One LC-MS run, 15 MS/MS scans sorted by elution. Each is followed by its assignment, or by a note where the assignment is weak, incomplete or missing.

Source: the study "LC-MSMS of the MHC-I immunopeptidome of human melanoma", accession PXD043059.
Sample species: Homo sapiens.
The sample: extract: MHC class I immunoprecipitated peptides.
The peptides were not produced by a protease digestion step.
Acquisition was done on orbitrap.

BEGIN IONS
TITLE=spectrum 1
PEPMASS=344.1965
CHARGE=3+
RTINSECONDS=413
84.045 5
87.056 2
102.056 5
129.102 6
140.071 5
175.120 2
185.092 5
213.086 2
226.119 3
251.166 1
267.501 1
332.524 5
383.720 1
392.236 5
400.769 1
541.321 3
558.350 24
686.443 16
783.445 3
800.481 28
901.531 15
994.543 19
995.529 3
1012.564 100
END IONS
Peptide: ETNKGLRGR (confident)
Mass error: -0.3 ppm | Intensity explained: 41% | Protein's organism: Homo sapiens | Residues the ladder does not order: L6-G8
Annotation: [(84.045, "immonium E-H2O"), (87.056, "immonium N"), (102.056, "a1"), (175.120, "y1"), (213.086, "b2-H2O"), (251.166, "y4++"), (267.501, "y7+++"), (392.236, "y7-NH3++"), (541.321, "y5-NH3"), (558.350, "y5"), (686.443, "y6"), (800.481, "y7"), (901.531, "y8")]

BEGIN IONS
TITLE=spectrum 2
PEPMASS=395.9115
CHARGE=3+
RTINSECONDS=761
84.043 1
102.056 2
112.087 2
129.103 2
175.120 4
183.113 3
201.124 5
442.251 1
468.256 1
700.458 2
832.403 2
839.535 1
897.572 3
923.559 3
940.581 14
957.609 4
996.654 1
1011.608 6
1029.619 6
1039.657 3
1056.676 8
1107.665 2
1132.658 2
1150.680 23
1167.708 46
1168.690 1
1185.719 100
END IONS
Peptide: EVTRLKQRR (confident)
Mass error: +2.1 ppm | Intensity explained: 62% | Residues the ladder does not order: T3-R4, L5-R8
Annotation: [(102.056, "a1"), (112.087, "immonium R-NH3"), (175.120, "y1"), (201.124, "a2"), (442.251, "y3-NH3"), (468.256, "b4-H2O"), (700.458, "y5"), (839.535, "y6-NH3"), (940.581, "y7-NH3"), (957.609, "y7"), (1011.608, "b8"), (1039.657, "y8-NH3"), (1056.676, "y8"), (1185.719, "precursor")]

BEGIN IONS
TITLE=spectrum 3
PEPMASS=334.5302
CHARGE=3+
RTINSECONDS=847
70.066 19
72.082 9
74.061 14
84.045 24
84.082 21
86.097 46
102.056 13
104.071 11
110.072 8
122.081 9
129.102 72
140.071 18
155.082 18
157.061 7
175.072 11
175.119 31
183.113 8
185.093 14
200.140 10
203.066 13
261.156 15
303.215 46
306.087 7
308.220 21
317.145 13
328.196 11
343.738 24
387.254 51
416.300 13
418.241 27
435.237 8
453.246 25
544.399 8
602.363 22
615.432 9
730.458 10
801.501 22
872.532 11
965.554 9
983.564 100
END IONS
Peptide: EAAKALDKR (confident)
Mass error: +2.2 ppm | Intensity explained: 36% | Protein's organism: Homo sapiens | Residues the ladder does not order: A5-L6
Annotation: [(84.045, "immonium E-H2O"), (84.082, "immonium K-NH3"), (86.097, "immonium L/I"), (102.056, "a1"), (175.119, "y1"), (303.215, "y2"), (418.241, "y3"), (453.246, "b5-H2O"), (602.363, "y5"), (730.458, "y6"), (801.501, "y7"), (872.532, "y8")]

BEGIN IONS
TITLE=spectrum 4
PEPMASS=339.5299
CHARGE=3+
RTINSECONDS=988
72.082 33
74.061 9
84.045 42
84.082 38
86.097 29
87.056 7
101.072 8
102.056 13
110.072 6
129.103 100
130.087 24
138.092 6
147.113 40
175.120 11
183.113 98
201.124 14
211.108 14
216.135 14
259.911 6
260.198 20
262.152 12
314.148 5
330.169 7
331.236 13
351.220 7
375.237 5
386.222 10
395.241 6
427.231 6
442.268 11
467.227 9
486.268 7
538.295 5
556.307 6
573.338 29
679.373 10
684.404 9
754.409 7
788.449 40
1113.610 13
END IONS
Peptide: EVSKNQALK (confident)
Mass error: +1.6 ppm | Intensity explained: 67% | Protein's organism: Homo sapiens | Residues the ladder does not order: E1-S3, N5-Q6
Annotation: [(72.082, "immonium V"), (74.061, "y1++"), (84.045, "immonium E-H2O"), (84.082, "immonium K-NH3"), (86.097, "immonium L/I"), (87.056, "immonium N"), (101.072, "immonium Q"), (102.056, "a1"), (129.103, "y1-H2O"), (130.087, "y1-NH3"), (147.113, "y1"), (201.124, "a2"), (211.108, "b2-H2O"), (216.135, "internal SK"), (260.198, "y2"), (314.148, "internal NQA"), (331.236, "y3"), (351.220, "y6++"), (386.222, "y7-NH3++"), (427.231, "internal NQAL"), (442.268, "y4-NH3"), (556.307, "y5-NH3"), (573.338, "y5"), (684.404, "y6-NH3")]

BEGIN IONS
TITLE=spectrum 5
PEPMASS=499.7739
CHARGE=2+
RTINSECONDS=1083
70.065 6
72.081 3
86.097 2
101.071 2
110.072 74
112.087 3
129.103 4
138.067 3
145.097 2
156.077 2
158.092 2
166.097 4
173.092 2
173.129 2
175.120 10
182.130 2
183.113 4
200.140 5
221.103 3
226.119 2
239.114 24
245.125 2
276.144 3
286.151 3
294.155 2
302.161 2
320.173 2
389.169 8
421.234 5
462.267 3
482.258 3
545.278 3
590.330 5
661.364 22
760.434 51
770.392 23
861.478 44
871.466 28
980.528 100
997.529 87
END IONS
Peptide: HTVAQTVSR (confident)
Mass error: +2.8 ppm | Intensity explained: 45% | Protein's organism: Homo sapiens | Residues the ladder does not order: T6-S8
Annotation: [(72.081, "immonium V"), (101.071, "immonium Q"), (110.072, "immonium H"), (112.087, "immonium R-NH3"), (158.092, "y1-NH3"), (175.120, "y1"), (221.103, "b2-H2O"), (239.114, "b2"), (245.125, "y2-NH3"), (320.173, "b3-H2O"), (462.267, "y4"), (590.330, "y5"), (661.364, "y6"), (760.434, "y7"), (861.478, "y8")]

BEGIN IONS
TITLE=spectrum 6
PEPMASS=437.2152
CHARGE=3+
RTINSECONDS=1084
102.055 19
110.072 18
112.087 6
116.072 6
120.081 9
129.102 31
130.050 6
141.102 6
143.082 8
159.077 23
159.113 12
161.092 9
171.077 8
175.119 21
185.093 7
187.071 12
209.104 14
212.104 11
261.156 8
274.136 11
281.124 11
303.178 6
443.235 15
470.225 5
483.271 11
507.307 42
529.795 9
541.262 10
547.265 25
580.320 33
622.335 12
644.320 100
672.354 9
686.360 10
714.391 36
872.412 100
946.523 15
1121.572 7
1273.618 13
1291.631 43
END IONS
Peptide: ETKEAEDGFRK (tentative)
Annotation: [(102.055, "a1"), (112.087, "immonium R-NH3"), (120.081, "immonium F"), (129.102, "y1-H2O"), (470.225, "b4-H2O"), (507.307, "y4"), (541.262, "b5-H2O"), (622.335, "y5")]

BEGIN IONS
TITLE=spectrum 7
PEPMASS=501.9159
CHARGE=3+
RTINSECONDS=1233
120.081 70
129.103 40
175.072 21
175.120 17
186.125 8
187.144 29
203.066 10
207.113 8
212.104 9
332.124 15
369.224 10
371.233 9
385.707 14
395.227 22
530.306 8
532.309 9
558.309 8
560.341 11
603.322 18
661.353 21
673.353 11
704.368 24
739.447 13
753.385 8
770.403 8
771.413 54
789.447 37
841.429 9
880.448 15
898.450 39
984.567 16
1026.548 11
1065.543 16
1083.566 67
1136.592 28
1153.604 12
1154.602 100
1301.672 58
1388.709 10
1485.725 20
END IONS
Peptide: DSFAGKGHTNQVSR (confident)
Mass error: +2.2 ppm | Intensity explained: 57% | Protein's organism: Homo sapiens | Residues the ladder does not order: N10-S13
Annotation: [(120.081, "immonium F"), (175.072, "a2"), (175.120, "y1"), (186.125, "internal GK"), (203.066, "b2"), (332.124, "b3-H2O"), (603.322, "y5"), (704.368, "y6"), (841.429, "y7"), (880.448, "y8-H2O"), (898.450, "y8"), (1026.548, "y9"), (1083.566, "y10"), (1136.592, "y11-H2O"), (1154.602, "y11"), (1301.672, "y12"), (1388.709, "y13")]

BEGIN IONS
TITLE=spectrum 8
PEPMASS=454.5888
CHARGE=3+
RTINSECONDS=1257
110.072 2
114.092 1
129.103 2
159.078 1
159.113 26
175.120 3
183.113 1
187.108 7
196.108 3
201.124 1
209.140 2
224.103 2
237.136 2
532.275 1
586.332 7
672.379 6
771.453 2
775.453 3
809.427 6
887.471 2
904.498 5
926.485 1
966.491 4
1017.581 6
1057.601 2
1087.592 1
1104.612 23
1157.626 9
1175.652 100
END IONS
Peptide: SVASIETKSRQR (confident)
Mass error: +1.7 ppm | Intensity explained: 78% | Protein's organism: Homo sapiens | Residues the ladder does not order: S1-V2, T7-Q11
Annotation: [(159.078, "internal AS"), (159.113, "a2"), (175.120, "y1"), (183.113, "internal SI-H2O"), (187.108, "b2"), (201.124, "internal SI"), (775.453, "y6"), (887.471, "y7-NH3"), (904.498, "y7"), (1017.581, "y8"), (1087.592, "y9-NH3"), (1104.612, "y9"), (1175.652, "y10")]

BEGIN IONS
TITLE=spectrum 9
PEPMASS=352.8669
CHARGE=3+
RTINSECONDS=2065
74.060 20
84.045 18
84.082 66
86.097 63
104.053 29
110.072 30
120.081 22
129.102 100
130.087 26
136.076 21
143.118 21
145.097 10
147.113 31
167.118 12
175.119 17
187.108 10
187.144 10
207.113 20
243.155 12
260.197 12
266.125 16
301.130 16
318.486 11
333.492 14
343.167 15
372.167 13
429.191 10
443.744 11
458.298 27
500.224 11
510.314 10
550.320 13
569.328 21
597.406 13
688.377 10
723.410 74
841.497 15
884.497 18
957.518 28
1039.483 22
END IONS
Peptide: VAYHQPTLK (confident)
Mass error: +2.4 ppm | Intensity explained: 69% | Protein's organism: Homo sapiens | Residues the ladder does not order: H4-Q5, P6-T7
Annotation: [(74.060, "y1++"), (84.045, "immonium Q-NH3"), (84.082, "immonium K-NH3"), (86.097, "immonium L/I"), (110.072, "immonium H"), (129.102, "y1-H2O"), (130.087, "y1-NH3"), (136.076, "immonium Y"), (143.118, "a2"), (147.113, "y1"), (260.197, "y2"), (266.125, "internal HQ"), (301.130, "internal YH"), (372.167, "internal AYH"), (429.191, "internal YHQ"), (443.744, "y7++"), (458.298, "y4"), (500.224, "internal AYHQ"), (569.328, "y5-NH3"), (723.410, "y6"), (957.518, "y8")]

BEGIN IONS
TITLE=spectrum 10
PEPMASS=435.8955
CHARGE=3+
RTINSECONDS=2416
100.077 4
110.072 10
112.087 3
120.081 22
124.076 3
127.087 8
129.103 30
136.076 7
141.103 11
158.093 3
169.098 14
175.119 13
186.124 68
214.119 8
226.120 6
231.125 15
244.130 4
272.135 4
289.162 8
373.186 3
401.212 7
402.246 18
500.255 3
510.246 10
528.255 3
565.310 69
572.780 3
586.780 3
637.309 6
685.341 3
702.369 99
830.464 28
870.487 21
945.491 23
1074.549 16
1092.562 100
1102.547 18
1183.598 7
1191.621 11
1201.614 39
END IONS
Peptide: NVFDKHYINR (confident)
Mass error: +1.6 ppm | Intensity explained: 72% | Protein's organism: Homo sapiens | Residues the ladder does not order: none
Annotation: [(110.072, "immonium H"), (112.087, "immonium R-NH3"), (120.081, "immonium F"), (136.076, "immonium Y"), (158.093, "y1-NH3"), (175.119, "y1"), (186.124, "a2"), (214.119, "b2"), (244.130, "internal DK"), (272.135, "y2-NH3"), (289.162, "y2"), (402.246, "y3"), (500.255, "b8-H2O++"), (528.255, "internal FDKH"), (565.310, "y4"), (685.341, "y5-NH3"), (702.369, "y5"), (830.464, "y6"), (945.491, "y7"), (1074.549, "y8-H2O"), (1092.562, "y8"), (1191.621, "y9")]

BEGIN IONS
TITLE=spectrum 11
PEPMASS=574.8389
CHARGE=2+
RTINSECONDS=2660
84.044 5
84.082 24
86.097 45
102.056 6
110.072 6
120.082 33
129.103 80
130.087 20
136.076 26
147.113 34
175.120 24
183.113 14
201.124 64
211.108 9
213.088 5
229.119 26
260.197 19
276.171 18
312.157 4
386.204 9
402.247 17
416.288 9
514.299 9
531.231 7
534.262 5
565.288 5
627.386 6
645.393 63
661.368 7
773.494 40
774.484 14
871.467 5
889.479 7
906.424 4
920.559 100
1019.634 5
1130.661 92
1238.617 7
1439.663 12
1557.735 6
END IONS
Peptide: EVFKTQGVIK (confident)
Mass error: +2.7 ppm | Intensity explained: 70% | Protein's organism: Homo sapiens | Residues the ladder does not order: T5-Q6, G7-V8
Annotation: [(84.044, "immonium E-H2O"), (84.082, "immonium K-NH3"), (86.097, "immonium L/I"), (102.056, "a1"), (120.082, "immonium F"), (129.103, "y1-H2O"), (130.087, "y1-NH3"), (147.113, "y1"), (201.124, "a2"), (211.108, "b2-H2O"), (229.119, "b2"), (260.197, "y2"), (276.171, "internal FK"), (386.204, "internal TQGV"), (416.288, "y4"), (627.386, "y6-H2O"), (645.393, "y6"), (773.494, "y7"), (871.467, "b8-H2O"), (889.479, "b8"), (920.559, "y8"), (1019.634, "y9")]

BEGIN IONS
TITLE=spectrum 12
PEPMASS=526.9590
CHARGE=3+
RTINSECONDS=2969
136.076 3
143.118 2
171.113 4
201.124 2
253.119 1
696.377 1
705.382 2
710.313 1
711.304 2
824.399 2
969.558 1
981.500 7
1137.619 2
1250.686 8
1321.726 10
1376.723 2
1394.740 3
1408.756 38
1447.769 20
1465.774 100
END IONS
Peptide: LGSALRPSTSRSLYA (confident)
Mass error: +1.7 ppm | Intensity explained: 92% | Protein's organism: Homo sapiens | Residues the ladder does not order: L5-R6, P7-L13, Y14-A15
Annotation: [(136.076, "immonium Y"), (143.118, "a2"), (171.113, "b2"), (201.124, "internal SL"), (253.119, "y2"), (981.500, "y9"), (1250.686, "y11"), (1321.726, "y12"), (1408.756, "y13"), (1447.769, "y14-H2O"), (1465.774, "y14")]

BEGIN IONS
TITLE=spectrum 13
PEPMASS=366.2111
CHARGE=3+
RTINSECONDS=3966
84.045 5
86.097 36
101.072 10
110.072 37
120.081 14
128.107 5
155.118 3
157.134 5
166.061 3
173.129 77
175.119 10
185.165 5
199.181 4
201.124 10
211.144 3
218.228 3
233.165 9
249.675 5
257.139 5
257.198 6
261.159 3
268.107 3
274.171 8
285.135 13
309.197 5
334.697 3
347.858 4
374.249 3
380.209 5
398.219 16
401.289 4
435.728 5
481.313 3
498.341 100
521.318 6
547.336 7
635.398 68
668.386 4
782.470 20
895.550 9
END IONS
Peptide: LISDFFAKR (confident)
Mass error: +3.5 ppm | Intensity explained: 16% | Protein's organism: Homo sapiens | Residues the ladder does not order: S3-D4, A7-K8
Annotation: [(86.097, "immonium L/I"), (120.081, "immonium F"), (175.119, "y1"), (199.181, "a2"), (261.159, "y4++"), (334.697, "y5++"), (374.249, "y3"), (435.728, "y7++"), (521.318, "y4"), (668.386, "y5")]
Further peaks fit a co-eluting peptide: TVIFHPLLR [z=3] - b2 201.124, y3 401.289, y4 498.341, y5 635.398, y6 782.470, y7 895.550

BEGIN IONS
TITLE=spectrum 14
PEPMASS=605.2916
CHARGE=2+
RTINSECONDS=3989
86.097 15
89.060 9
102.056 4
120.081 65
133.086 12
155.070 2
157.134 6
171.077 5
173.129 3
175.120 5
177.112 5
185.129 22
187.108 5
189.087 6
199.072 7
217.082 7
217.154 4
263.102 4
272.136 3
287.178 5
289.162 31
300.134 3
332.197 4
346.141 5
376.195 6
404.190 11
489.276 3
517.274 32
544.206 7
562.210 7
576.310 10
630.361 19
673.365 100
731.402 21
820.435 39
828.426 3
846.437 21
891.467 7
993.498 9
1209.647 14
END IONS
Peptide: ESFDTILDNR (confident)
Mass error: +1.1 ppm | Intensity explained: 51% | Protein's organism: Homo sapiens | Residues the ladder does not order: E1-S2
Annotation: [(86.097, "immonium L/I"), (102.056, "a1"), (120.081, "immonium F"), (175.120, "y1"), (189.087, "a2"), (199.072, "b2-H2O"), (217.082, "b2"), (263.102, "internal FD"), (272.136, "y2-NH3"), (289.162, "y2"), (346.141, "b3-H2O"), (404.190, "y3"), (517.274, "y4"), (562.210, "b5-H2O"), (630.361, "y5"), (731.402, "y6"), (828.426, "y7-H2O"), (846.437, "y7"), (993.498, "y8")]

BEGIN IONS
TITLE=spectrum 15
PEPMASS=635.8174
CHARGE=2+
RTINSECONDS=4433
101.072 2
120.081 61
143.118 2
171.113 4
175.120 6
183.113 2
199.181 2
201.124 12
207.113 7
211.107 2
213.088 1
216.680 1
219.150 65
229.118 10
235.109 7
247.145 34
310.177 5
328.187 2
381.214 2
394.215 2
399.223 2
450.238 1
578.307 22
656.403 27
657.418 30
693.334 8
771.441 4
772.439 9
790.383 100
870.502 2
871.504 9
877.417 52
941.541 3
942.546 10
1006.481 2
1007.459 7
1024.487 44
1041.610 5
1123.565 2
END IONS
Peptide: FVFSPDQFQR (confident)
Mass error: +4.7 ppm | Intensity explained: 75% | Protein's organism: Homo sapiens | Residues the ladder does not order: F8-Q9
Annotation: [(101.072, "immonium Q"), (120.081, "immonium F"), (175.120, "y1"), (207.113, "internal FS-CO"), (213.088, "internal PD"), (219.150, "a2"), (235.109, "internal FS"), (247.145, "b2"), (394.215, "b3"), (450.238, "y3"), (578.307, "b5"), (693.334, "b6"), (790.383, "y6"), (877.417, "y7"), (1006.481, "y8-H2O"), (1007.459, "y8-NH3"), (1024.487, "y8"), (1123.565, "y9")]
Further peaks fit a co-eluting peptide: EVVAVDPSILAR [z=2] - b2 229.118, b3 328.187, b4 399.223, y7 771.441, y8 870.502, y9 941.541